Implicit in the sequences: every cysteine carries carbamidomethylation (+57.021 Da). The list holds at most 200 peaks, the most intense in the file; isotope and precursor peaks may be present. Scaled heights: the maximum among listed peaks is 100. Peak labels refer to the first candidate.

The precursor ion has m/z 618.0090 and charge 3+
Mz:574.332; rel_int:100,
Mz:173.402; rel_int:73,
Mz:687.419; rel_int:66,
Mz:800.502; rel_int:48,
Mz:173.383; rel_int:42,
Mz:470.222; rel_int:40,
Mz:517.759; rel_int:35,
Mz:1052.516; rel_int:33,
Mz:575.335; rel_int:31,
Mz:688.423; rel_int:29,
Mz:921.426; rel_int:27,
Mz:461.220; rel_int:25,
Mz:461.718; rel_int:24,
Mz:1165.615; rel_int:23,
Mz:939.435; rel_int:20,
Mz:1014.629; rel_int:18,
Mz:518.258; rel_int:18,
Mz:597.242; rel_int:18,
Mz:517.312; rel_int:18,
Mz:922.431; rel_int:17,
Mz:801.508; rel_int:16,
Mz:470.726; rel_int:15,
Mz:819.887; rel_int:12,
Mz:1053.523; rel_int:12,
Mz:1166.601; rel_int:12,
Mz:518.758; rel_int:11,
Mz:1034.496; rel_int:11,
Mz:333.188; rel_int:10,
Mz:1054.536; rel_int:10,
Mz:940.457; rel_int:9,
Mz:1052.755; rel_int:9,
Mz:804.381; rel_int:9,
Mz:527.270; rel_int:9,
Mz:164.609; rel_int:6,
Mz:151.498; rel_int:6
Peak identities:
- y3 +SAR, 333.19
- y5 +AL, 517.31
- y6 +G, 574.33
- y7 +L, 687.42
- y8 +L, 800.50
- y10 +TL, 1014.63
- b5, 597.24
- b8 +LQT, 939.44
- b8++, 470.22
- b9 +L, 1052.52
- b10 +L, 1165.62
- b8-H2O, 921.43
- b8-H2O++, 461.22
- b9-H2O, 1034.50
- b9-H2O++, 517.76
- b8-H2O++ isotope, 461.72
- b8++ isotope, 470.73
- b9-H2O++ isotope, 518.26
- b9-H2O++ 2nd isotope, 518.76
- y6 isotope, 575.34
- y7 isotope, 688.42
- y8 isotope, 801.51
- b8-H2O isotope, 922.43
- b9 isotope, 1053.52
Proposed peptide: HAMEQLQTLLLGALSAR, 0.99
Elemental formula: C80H138N24O24S
Monoisotopic mass: 1851.0037 Da
Precursor mass error: +0.8 ppm
Share of listed intensity explained: 77%
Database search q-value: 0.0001
Protein match: ATP phosphoribosyltransferase (hisG, A0A0D8FT84)
Taxon: Ferrimicrobium acidiphilum
Neutral mass: 1851.005 Da
Residues whose order the peaks leave open: H1-Q5, L6-Q7, A13-L14, S15-R17

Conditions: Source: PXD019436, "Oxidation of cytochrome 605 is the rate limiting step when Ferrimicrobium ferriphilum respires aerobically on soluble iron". The sample under study is from Ferrimicrobium acidiphilum DSM 19497. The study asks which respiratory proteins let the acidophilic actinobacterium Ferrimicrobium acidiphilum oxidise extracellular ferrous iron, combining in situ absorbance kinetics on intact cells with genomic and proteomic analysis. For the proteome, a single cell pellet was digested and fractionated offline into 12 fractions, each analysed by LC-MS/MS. Sample details: run type: fraction series; strain: DSM 19497; material: cells; fraction: basic reverse phase fraction 09. The protease used was trypsin. Fragmentation was carried out by HCD, with Orbitrap Fusion as the instrument.